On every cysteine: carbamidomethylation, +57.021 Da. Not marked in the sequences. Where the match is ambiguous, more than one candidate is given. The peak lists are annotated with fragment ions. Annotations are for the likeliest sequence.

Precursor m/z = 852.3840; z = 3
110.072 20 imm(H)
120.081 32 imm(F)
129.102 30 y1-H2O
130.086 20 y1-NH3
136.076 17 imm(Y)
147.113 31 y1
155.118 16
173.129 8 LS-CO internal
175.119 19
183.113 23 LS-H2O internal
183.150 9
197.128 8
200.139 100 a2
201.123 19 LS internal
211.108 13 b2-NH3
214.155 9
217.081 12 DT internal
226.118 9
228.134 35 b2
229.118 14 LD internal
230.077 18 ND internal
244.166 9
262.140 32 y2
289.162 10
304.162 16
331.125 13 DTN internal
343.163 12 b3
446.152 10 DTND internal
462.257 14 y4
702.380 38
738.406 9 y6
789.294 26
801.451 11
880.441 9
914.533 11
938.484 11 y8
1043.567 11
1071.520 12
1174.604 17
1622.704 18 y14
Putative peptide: NLDTNDLFSECNGHAEYLSIDK
Confidence: 90%
Modified residues: only the fixed ones; Formula: C108H163N29O41S; Calculated mass: 2554.1282 Da; Mass error: +0.8 ppm; Species: Spodoptera frugiperda; Observed mass: 2554.130 Da; Order not shown by the fragments: N1-L2, T4-F8, S9-H14, A15-E16, Y17-L18, S19-I20

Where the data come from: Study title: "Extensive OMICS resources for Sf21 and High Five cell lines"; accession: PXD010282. The study's record names Spodoptera frugiperda and Trichoplusia ni. The sample: strain: Sf21; material: cells; extract: tryptic peptides, high pH reversed-phase prefractionated; method: MaxQuant Andromeda peak list, HCD FTMS. Digestion was done with trypsin. Multiply charged fragments may be listed at their singly charged m/z, since the data were charge-deconvoluted.